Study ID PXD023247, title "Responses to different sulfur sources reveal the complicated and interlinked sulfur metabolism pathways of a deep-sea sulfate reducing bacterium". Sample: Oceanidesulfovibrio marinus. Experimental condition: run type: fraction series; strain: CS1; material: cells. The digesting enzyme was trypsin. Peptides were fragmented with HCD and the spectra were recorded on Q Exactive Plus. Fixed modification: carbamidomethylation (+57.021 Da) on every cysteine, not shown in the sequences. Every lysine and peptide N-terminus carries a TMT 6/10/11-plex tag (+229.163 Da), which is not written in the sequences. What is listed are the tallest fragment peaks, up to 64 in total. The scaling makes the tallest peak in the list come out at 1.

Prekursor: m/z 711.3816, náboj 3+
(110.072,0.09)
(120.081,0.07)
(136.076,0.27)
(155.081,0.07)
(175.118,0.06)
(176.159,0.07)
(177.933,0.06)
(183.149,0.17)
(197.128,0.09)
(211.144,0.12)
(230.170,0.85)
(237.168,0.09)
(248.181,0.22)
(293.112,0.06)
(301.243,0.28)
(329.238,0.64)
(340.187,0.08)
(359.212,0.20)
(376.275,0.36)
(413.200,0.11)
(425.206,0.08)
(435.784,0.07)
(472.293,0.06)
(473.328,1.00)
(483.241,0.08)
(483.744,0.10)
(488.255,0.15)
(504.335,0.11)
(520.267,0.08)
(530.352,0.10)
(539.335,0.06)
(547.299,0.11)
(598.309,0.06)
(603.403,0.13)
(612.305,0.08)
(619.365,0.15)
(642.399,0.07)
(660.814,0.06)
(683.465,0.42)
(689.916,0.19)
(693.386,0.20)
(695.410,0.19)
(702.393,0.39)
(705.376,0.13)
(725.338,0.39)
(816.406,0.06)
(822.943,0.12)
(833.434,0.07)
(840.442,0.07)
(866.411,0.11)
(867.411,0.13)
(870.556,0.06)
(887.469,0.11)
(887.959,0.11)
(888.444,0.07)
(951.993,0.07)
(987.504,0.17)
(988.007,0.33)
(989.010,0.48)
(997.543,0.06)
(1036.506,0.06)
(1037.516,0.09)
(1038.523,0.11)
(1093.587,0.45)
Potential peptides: {"EEYGSAVAVYEPLPK + a sodium ion in place of a proton (+21.982 Da) (site open)": "90%"}
Explained peaks:
y1: 376.275
y2: 473.328
y2^2: 237.168
y4: 683.465
y6: 997.543
y13^2: 822.943
y14^2: 887.469
b1: 359.212
b2: 488.255
b6: 866.411
b8: 1036.506
precursor-18^3: 705.376
Y immonium: 136.076
intact tag: 230.170